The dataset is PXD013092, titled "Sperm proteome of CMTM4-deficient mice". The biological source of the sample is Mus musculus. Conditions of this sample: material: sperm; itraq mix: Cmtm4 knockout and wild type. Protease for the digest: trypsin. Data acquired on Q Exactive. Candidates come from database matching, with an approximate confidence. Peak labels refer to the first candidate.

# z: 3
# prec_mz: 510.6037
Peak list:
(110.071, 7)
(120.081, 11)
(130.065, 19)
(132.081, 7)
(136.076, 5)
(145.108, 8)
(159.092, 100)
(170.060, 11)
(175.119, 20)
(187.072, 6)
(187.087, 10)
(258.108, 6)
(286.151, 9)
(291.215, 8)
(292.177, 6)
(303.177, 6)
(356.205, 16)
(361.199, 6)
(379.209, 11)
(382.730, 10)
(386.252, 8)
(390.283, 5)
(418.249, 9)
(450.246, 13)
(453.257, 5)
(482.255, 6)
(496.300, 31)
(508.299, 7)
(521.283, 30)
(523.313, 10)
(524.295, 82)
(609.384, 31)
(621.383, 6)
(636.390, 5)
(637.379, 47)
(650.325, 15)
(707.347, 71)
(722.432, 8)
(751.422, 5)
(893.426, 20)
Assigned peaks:
mz,ion
175.119,y(1)
303.177,y(2)
450.246,y(3)
521.283,y(4)
650.325,y(5)
707.347,y(6)
893.426,y(7)
356.205,b(3)
453.257,b(4)
524.295,b(5)
637.379,b(6)
286.151,y(2)-17
496.300,a(5)
609.384,a(6)
187.072,GE internal
258.108,GEA internal
120.081,imm F
159.092,imm W
145.108,cleaved tag
Best candidate: (itraq4)-PGGPALWGEAFQR, probability 99%
Molecular formula: C68[13C]3H104N19[15N]O18
Calculated monoisotopic mass: 1528.7908 Da
Precursor mass error: -1.0 ppm
Matched intensity: 76%
Bonds covered: 10 of 12
Protein: Nipsnap homolog 3A (Nipsnap3a, B1AWZ3)
Observed mass: 1528.789 Da
Residues the ladder does not order: P1-G3